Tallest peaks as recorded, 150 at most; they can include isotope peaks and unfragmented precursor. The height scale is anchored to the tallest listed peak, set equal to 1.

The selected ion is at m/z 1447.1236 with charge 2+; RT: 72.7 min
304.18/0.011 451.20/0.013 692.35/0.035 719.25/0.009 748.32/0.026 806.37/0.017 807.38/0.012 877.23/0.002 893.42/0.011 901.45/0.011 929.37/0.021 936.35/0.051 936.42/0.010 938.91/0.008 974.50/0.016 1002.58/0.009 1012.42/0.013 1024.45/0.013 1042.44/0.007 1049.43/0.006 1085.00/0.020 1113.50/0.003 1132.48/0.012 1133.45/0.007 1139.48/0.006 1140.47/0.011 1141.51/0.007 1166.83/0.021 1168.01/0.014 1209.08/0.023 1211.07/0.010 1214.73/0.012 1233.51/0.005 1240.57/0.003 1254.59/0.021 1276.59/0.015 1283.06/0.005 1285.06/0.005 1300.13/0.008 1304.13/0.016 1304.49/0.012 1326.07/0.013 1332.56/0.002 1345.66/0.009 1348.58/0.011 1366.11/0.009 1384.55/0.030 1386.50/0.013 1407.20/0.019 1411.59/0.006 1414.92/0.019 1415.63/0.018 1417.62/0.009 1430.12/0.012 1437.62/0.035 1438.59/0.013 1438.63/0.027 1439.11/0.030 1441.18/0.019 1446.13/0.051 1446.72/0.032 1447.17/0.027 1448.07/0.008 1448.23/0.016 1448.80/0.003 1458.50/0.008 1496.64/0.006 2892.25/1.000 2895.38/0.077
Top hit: EAQNTC(pam)AM(ox)LTTFNEIDMSNIQEM(ox)R [probable, 90%]
Mods: propionamide on C6, oxidation on M8 and oxidation on M23; Molecular formula: C116H189N33O45S4; Backbone bonds with an ion: 10 of 23; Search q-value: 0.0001; Taxon: Homo sapiens; Precursor neutral mass: 2892.233 Da
Peak annotations: 451.20 [y(3)] | 692.35 [y(5)] | 748.32 [y(12)²⁺] | 806.37 [y(6)] | 893.42 [y(7)] | 936.35 [b(8)] | 1024.45 [y(8)] | 1049.43 [b(9)] | 1132.48 [b(10)-H2O] | 1133.45 [b(10)-NH3] | 1139.48 [y(9)] | 1233.51 [b(11)-H2O] | 1283.06 [y(21)²⁺] | 1438.59 [parent-NH3²⁺]

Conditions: Source species: Homo sapiens. Proteolytic enzyme: trypsin. Note that the instrument was timsTOF Pro.